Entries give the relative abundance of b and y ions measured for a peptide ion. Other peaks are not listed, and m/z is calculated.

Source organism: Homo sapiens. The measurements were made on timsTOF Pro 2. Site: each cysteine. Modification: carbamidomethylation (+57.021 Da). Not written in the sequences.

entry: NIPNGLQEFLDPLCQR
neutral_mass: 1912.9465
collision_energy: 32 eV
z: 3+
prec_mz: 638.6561
masses: [337.176,394.690,576.292,609.336,673.345,788.372,866.437,900.459,901.456,1177.567]
heights: [100,10,37,25,41,76,30,13,18,20]
ann: ["y5++","y6++","y4","b6","y5","y6","b8","y15++","y7","y9"]

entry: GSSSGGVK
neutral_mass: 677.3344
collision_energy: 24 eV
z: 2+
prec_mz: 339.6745
masses: [246.181,303.203,360.224,447.256,534.288,621.320]
heights: [42,23,21,26,100,19]
ann: ["y2","y3","y4","y5","y6","y7"]

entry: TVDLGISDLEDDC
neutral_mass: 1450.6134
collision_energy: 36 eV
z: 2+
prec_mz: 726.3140
masses: [294.075,316.150,409.102,429.234,486.256,538.145,599.340,686.372,766.256,801.399,853.288,1023.394,1136.478]
heights: [100,73,64,86,58,29,61,43,43,44,75,39,52]
ann: ["y2","b3","y3","b4","b5","y4","b6","b7","y6","b8","y7","y9","y10"]

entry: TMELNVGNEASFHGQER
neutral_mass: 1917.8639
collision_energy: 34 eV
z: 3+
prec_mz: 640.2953
masses: [233.095,313.654,362.138,430.704,466.223,475.222,489.242,530.744,587.765,589.265,616.276,626.300,665.810,688.333,722.832,773.369,779.374,843.895,860.401,931.438,1060.481,1174.524,1231.545]
heights: [32,29,19,33,34,38,60,41,35,26,100,41,36,25,78,35,73,98,36,54,20,7,39]
ann: ["b2","y5++","b3","y7++","y8++","b4","y4","y9++","y10++","b5","y11++","y5","y12++","b6","y13++","y6","y14++","y15++","y7","y8","y9","y10","y11"]

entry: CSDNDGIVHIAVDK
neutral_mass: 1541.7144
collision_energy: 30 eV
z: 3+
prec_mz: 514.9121
masses: [341.698,361.208,363.097,432.245,476.285,533.798,545.329,590.820,648.333,682.388,781.457,951.562,998.400]
heights: [87,50,95,84,88,82,73,88,100,64,84,22,52]
ann: ["y6++","y3","b3","y4","y9++","y10++","y5","y11++","y12++","y6","y7","y9","b9"]

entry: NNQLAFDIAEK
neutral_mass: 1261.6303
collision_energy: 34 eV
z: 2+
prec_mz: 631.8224
masses: [229.093,347.193,357.152,460.277,470.236,722.372,793.409,906.493,1034.552]
heights: [28,27,23,25,28,22,100,34,14]
ann: ["b2","y3","b3","y4","b4","y6","y7","y8","y9"]

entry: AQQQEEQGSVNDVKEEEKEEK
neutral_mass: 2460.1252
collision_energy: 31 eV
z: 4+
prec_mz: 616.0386
masses: [328.162,456.220,524.761,631.809,662.336,688.831,714.305,738.365,810.392,874.421,899.385,900.406,920.421,1048.516,1376.654]
heights: [47,72,78,100,40,72,39,86,79,71,91,70,17,73,12]
ann: ["b3","b4","y8++","y10++","y5","y11++","b6","y12++","y14++","y15++","b8","b16++","y7","y8","y11"]

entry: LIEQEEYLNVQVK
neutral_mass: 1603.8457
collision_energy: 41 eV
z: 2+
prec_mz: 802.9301
masses: [227.175,356.218,374.240,473.308,484.277,587.351,613.319,700.435,863.499,905.425,992.541,1121.584,1132.552,1231.620,1249.642]
heights: [73,74,95,88,39,72,75,22,100,51,84,65,40,65,44]
ann: ["b2","b3","y3","y4","b4","y5","b5","y6","y7","b7","y8","y9","b9","b10","y10"]

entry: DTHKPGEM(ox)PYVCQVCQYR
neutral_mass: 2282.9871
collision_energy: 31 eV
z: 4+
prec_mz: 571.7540
masses: [313.639,354.141,363.174,456.698,466.241,482.236,505.224,556.752,586.756,626.271,636.290,636.310,716.305,725.340,765.353,780.334,853.398,912.388,1013.429,1112.498,1172.504,1431.603]
heights: [36,32,42,54,36,17,75,47,53,76,100,49,36,43,23,45,42,37,38,43,17,20]
ann: ["y4++","b3","y5++","b8++","y3","b4","b9++","y8++","b10++","y4","b11++","b6","b12++","y5","b7","b13++","y6","b8","y7","y8","b10","b12"]

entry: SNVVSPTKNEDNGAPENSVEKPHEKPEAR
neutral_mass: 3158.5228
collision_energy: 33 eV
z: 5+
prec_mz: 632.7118
masses: [400.219,472.251,487.251,546.301,600.346,660.357,703.873,729.389,760.894,820.382,825.416,866.448,873.942,927.489,963.501,1220.638]
heights: [71,39,82,100,62,59,75,28,47,52,100,33,91,44,73,49]
ann: ["b4","y4","b5","y9++","y5","y11++","y12++","y6","y13++","b16++","y14++","y7","y15++","b9","y8","y10"]